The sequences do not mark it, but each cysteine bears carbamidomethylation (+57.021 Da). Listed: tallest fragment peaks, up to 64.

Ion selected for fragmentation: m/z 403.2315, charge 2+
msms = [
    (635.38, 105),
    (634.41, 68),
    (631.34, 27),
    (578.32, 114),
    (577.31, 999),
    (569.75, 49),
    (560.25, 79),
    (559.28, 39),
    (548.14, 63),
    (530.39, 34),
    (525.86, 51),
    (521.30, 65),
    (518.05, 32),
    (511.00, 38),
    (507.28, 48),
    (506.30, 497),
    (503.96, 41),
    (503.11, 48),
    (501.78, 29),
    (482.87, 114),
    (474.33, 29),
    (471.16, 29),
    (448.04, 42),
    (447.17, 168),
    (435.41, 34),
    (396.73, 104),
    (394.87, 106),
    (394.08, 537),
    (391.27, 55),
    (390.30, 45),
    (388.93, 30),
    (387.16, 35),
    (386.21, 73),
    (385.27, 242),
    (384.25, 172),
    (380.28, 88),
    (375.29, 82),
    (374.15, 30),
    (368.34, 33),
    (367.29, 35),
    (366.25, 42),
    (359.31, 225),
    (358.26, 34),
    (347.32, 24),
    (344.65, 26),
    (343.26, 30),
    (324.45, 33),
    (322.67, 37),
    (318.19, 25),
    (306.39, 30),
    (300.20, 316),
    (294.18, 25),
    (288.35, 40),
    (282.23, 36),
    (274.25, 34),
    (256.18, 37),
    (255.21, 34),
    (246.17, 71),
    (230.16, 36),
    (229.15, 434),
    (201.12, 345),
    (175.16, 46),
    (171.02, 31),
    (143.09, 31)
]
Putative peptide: DLAFLAR, 0.99
Mods: none
Calculated monoisotopic mass: 804.4494 Da
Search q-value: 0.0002
Precursor neutral mass: 804.448 Da
Matched peaks:
175.16 → y1
201.12 → a2
229.15 → b2
246.17 → y2
282.23 → b3-H2O
300.20 → b3
359.31 → y3
394.08 → precursor-H2O++
447.17 → b4
448.04 → b4 iso1
506.30 → y4
507.28 → y4 iso1
577.31 → y5
578.32 → y5 iso1
631.34 → b6

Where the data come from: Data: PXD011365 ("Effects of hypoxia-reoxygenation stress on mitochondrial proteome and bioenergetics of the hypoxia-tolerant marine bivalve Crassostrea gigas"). The sample comes from Magallana gigas. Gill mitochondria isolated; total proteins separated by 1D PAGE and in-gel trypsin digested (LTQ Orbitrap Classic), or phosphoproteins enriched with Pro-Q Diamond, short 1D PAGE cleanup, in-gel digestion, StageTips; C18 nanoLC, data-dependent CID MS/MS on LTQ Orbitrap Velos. Experimental condition: material: gill mitochondria; extract: phosphoprotein-enriched mitochondrial proteins. Proteolysis was carried out with trypsin. Fragments were measured at unit resolution, so match them within 0.5 m/z.